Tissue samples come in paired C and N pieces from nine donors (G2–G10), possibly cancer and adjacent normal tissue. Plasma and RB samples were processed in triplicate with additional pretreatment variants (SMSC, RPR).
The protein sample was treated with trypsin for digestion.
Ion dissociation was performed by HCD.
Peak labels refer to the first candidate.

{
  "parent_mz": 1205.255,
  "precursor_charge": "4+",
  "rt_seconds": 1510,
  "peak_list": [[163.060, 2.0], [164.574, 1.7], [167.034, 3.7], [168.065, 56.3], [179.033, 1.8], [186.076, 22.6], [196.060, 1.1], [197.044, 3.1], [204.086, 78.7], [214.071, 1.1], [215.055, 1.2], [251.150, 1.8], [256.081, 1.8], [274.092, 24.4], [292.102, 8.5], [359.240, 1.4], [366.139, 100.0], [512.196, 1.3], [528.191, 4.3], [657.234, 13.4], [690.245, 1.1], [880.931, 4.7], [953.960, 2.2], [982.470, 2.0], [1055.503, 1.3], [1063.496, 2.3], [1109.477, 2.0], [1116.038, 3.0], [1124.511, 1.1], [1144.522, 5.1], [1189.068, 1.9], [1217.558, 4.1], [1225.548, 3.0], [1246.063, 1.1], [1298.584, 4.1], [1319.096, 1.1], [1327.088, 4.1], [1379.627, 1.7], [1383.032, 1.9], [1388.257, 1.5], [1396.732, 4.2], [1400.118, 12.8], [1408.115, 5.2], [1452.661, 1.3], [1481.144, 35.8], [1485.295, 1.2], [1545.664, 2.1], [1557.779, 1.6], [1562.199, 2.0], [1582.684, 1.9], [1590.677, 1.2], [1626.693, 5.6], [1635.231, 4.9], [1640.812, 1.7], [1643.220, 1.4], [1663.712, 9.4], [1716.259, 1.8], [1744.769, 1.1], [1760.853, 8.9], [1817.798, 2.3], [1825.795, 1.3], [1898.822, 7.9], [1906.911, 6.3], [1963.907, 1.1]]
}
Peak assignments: no assignments
Best candidate: unassigned